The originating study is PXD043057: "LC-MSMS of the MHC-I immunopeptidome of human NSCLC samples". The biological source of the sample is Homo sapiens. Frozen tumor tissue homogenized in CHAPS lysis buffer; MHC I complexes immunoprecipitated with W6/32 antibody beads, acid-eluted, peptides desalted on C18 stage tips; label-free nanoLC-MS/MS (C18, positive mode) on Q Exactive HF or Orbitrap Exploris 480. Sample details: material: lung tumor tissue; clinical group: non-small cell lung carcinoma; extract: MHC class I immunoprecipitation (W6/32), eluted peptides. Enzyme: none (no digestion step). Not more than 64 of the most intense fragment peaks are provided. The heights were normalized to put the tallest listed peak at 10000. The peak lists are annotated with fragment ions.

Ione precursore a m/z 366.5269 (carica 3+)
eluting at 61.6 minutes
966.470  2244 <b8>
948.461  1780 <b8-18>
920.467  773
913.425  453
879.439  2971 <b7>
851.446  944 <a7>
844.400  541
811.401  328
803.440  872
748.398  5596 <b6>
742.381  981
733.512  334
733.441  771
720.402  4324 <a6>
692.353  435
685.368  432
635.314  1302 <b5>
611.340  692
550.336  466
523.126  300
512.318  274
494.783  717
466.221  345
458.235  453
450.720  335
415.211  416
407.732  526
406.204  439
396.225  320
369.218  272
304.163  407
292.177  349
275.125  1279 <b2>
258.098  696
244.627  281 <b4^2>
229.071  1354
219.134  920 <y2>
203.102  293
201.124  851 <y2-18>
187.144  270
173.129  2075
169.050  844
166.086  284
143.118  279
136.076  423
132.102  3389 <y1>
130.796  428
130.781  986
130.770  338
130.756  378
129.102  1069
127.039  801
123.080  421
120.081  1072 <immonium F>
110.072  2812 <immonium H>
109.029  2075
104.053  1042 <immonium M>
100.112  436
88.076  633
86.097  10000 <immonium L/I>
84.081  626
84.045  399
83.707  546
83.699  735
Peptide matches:
- HHGRFIMSL 99%
PTMs: none
Molecular formula: C49H76N16O11S
Theoretical neutral mass: 1096.5600 Da
Share of listed intensity explained: 59%
Bonds covered: 6 of 8
Protein: Squalene monooxygenase (SQLE, Q14534)
Neutral mass: 1096.559 Da